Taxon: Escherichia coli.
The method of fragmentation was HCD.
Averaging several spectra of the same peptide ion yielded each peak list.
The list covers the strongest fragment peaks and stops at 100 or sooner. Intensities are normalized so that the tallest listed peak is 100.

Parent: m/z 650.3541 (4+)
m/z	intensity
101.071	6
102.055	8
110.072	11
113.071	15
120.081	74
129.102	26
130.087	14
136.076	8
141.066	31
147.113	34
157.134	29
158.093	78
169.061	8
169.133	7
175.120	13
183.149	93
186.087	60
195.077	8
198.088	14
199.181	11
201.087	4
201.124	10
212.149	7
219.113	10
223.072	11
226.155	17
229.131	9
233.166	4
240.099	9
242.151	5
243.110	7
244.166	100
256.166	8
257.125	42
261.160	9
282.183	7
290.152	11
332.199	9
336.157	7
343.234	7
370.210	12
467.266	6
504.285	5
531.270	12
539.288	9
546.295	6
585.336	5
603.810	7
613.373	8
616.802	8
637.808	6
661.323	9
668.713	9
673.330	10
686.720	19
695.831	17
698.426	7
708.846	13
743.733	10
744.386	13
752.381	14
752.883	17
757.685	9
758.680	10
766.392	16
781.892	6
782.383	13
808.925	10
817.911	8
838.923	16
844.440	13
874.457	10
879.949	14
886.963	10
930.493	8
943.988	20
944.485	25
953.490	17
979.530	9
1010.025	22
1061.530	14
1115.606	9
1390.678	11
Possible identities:
1) NAALPILFAALLAEEPVEIQNVPK + a potassium ion in place of a proton (+37.956 Da) (site open) [confident]
Taxon: Escherichia coli
What each peak is: y1 at 147.113 | y2 at 244.166 | y3 at 343.234 | y5 at 585.336 | y6 at 698.426 | y9 at 1061.530 | y9^2 at 531.270 | y12 at 1390.678 | y12^2 at 695.831 | y13^2 at 752.381 | y14^2 at 808.925 | y15^2 at 844.440 | y16^2 at 879.949 | y17^2 at 953.490 | y18^2 at 1010.025 | b2 at 186.087 | b3 at 257.125 | b4 at 370.210 | b5 at 467.266 | y1-18 at 129.102 | y1-17 at 130.087 | y2-18 at 226.155 | y17-18^2 at 944.485 | b2-17 at 169.061 | b3-17 at 240.099 | a2 at 158.093 | a3 at 229.131 | internal-AE at 201.087 | internal-FA at 219.113 | internal-LF-28 at 233.166 | internal-IQ at 242.151 | internal-QN at 243.110 | internal-AAL at 256.166 | internal-LF at 261.160 | internal-ALP at 282.183 | internal-FAA at 290.152 | internal-LFA at 332.199 | internal-PILFAA at 613.373 | immonium Q at 101.071 | immonium E at 102.055 | immonium F at 120.081 | y13^2 isotope at 752.883